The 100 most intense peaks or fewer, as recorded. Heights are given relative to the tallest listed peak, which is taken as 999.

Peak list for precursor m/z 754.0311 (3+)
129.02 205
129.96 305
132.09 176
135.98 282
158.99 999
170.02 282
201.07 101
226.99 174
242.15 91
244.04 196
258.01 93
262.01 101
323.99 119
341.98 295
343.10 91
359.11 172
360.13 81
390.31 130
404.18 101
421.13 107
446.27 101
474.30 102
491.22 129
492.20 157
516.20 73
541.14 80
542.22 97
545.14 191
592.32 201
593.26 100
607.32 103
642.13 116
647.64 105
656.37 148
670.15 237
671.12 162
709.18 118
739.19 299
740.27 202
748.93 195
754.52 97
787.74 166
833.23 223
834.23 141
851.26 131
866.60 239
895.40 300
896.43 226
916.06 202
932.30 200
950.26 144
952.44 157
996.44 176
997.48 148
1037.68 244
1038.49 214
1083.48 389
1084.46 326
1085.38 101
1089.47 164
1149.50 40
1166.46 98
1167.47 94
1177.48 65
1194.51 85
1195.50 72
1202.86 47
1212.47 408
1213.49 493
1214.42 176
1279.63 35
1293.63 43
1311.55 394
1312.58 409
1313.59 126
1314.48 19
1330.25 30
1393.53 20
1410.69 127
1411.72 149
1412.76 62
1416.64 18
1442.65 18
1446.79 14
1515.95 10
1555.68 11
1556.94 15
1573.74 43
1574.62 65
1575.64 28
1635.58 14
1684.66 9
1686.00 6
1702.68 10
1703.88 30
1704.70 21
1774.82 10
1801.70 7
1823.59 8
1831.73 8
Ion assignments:
* 262.01 = y2
* 390.31 = y3
* 491.22 = y4
* 592.32 = y5
* 739.19 = y6
* 895.40 = y8
* 996.44 = y9
* 1083.48 = y10
* 542.22 = y10 2+
* 1212.47 = y11
* 1311.55 = y12
* 656.37 = y12 2+
* 1410.69 = y13
* 1573.74 = y14
* 787.74 = y14 2+
* 1702.68 = y15
* 916.06 = y17 2+
* 1037.68 = y20 2+
* 359.11 = b3
* 1177.48 = b11
* 129.02 = y1-H2O
* 129.96 = y1-NH3
* 1293.63 = y12-H2O
* 1393.53 = y13-NH3
* 135.98 = Y immonium
* 158.99 = W immonium
* 593.26 = y5 isotope
* 1084.46 = y10 isotope
* 1312.58 = y12 isotope
Ranking:
1. WGDAGAEYVVESTGVFTTKDK | very strong, 99%
PTMs: none | Theoretical neutral mass: 2259.0695 Da | Error: +0.9 ppm | Bond coverage: 16 of 20 | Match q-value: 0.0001 | Protein: Glyceraldehyde-3-phosphate dehydrogenase (gapdh.L, Q8AY70) | Species: Xenopus laevis | Measured neutral mass: 2259.071 Da | Residues the ladder does not order: G2-D3, G5-A6, G14-V15, D20-K21

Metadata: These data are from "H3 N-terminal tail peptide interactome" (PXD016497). Sample from Xenopus laevis. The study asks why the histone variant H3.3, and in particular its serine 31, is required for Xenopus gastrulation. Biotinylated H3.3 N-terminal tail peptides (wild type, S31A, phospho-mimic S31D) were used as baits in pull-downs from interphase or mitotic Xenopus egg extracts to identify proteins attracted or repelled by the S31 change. Conditions of this sample: material: egg extract; extract: biotinylated H3.3 N-terminal tail peptide pull-down, streptavidin beads. For digestion, trypsin was used. Fragmentation by HCD; spectra measured on Orbitrap Fusion. Low-resolution MS/MS; allow 0.5 m/z on fragment masses.